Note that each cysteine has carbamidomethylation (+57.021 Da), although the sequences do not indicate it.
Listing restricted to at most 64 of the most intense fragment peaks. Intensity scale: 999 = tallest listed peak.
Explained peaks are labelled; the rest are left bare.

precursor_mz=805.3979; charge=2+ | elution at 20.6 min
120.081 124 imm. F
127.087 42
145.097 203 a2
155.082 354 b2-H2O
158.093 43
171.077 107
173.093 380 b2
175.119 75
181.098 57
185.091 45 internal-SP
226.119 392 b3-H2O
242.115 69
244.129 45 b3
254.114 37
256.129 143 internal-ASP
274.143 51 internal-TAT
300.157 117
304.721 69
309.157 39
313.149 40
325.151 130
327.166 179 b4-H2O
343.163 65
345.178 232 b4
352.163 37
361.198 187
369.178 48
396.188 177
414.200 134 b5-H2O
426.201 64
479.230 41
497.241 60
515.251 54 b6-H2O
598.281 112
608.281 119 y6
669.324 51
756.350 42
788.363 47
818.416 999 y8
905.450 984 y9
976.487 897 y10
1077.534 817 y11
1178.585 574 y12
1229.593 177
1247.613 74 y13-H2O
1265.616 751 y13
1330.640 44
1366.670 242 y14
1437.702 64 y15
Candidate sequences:
- ATATSTTASPLRDGFGG: 0.99
PTMs: none | Molecular formula: C67H108N20O26 | Theoretical neutral mass: 1608.7744 Da | Backbone bonds with an ion: 9 of 16 | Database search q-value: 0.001 | Organism: Homo sapiens | Order not shown by the fragments: A1-T2, P10-L11, R12-G17

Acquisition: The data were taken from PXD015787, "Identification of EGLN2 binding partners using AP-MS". The sample material stems from Homo sapiens. Conditions of this sample: material: cell lysate GST pull-down; extract: GST affinity purification, tryptic peptides. Proteolytic enzyme: trypsin. Measured on Q Exactive (HCD).